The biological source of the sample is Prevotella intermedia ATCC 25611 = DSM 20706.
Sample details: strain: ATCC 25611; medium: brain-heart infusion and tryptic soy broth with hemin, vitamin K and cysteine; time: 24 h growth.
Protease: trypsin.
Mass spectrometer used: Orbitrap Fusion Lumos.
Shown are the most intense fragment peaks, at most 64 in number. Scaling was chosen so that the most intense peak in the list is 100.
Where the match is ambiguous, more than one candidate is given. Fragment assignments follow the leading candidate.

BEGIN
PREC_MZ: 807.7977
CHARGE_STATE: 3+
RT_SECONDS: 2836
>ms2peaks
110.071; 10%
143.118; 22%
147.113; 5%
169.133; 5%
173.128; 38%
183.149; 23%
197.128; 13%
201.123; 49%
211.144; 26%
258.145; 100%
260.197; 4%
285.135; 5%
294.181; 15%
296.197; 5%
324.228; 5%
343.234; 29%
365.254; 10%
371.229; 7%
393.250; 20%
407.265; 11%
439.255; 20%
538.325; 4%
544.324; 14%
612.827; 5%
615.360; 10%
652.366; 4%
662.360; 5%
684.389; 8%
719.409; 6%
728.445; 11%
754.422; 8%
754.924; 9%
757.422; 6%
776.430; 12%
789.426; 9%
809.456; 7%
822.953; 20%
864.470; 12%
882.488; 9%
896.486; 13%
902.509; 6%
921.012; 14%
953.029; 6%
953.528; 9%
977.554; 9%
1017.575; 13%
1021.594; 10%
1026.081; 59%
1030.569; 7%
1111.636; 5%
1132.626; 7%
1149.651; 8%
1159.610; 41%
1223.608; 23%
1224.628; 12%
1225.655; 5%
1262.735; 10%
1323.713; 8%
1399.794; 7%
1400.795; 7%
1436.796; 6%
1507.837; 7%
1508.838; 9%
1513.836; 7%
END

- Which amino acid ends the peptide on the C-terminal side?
  Lysine (K).

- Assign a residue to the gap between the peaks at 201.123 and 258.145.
  With a residue mass of 57.021, glycine (G) matches the gap of 57.022.

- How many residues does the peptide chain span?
  22 residues long.

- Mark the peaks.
  - y1, 147.113
- y2, 260.197
- y3, 407.265
- y4, 544.324
- y5, 615.360
- y6, 728.445
- y9, 1021.594
- y10, 1149.651
- y11, 1262.735
- y12, 1399.794
- y13, 1513.836
- y13^2, 757.422
- y15^2, 864.470
- y16^2, 921.012
- y17^2, 977.554
- y18^2, 1026.081
- b2, 201.123
- b3, 258.145
- b4, 371.229
- b13, 1400.795
- y10-17, 1132.626
- y18-17^2, 1017.575
- b15-17^2, 789.426
- a2, 173.128
- a4, 343.234
- internal IP-28, 183.149
- internal IP, 211.144
- internal HF, 285.135
- internal IPL, 324.228
- internal PLID, 439.255
- internal PLIDV, 538.325
- internal PLIDVN, 652.366
- Imm-H, 110.071

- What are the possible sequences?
  SLGIPLIDVNHLQGHVLAHFIK
Match probability: 0.99

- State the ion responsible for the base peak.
  The signal at m/z 258.145 corresponds to b3, namely the first 3 residues (SLG), charge 1+.

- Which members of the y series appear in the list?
  y1, y2, y3, y4, y5, y6, y9, y10, y11, y12, y13, y15, y16, y17 and y18.